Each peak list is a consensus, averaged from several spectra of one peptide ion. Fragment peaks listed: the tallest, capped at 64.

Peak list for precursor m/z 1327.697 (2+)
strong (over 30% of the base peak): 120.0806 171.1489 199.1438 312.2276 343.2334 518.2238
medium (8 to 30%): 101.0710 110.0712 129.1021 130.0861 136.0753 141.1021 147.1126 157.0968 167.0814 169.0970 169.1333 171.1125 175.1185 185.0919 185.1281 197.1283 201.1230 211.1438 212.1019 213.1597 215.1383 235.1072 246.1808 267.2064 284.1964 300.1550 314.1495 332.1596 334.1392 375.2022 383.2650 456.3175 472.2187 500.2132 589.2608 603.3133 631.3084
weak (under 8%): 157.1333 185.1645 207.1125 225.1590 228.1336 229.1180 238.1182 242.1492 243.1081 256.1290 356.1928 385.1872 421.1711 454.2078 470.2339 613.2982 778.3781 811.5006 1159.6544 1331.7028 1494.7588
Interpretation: VVIAPSFADIFYGN(+0.98)SFNNQLLPVK (medium); else VVIAPSFADIFYGNSFN(+0.98)NQLLPVK (very low)
The peaks do not settle the modification site.
Species: Escherichia coli
Fragment matches (top candidate): b2 (199.1438), PSFAD internal (518.2238), y3 (343.2334), a2 (171.1489), imm. F (120.0806), b3 (312.2276), PV-CO internal (169.1333), PS internal (185.0919), y1 (147.1126), PV internal (197.1283), PSF-H2O internal (314.1495), PS-H2O internal (167.0814), PSF internal (332.1596), y4 (456.3175), y1-H2O (129.1021), imm. Y (136.0753), IA internal (185.1281), FAD internal (334.1392), PSFADI internal (631.3084), SF internal (235.1072), AP internal (169.0970), LP internal (211.1438), PS-CO internal (157.0968), y1-NH3 (130.0861), y2 (246.1808), VIA internal (284.1964), b4 (383.2650), imm. Q (101.0710), VI internal (213.1597), DI-CO internal (201.1230), AP-CO internal (141.1021), ADI internal (300.1550), SFAD internal (421.1711), SF-CO internal (207.1125), APS internal (256.1290), NQ internal (243.1081), QL internal (242.1492), y7 (811.5006), y12 (1331.7028), IA-CO internal (157.1333), DI internal (229.1180), NQL internal (356.1928), VI-CO internal (185.1645), APS-H2O internal (238.1182), y10 (1159.6544), y13 (1494.7588), NNQL internal (470.2339)

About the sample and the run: In terms of species, the sample is from Escherichia coli. Dissociation method: HCD.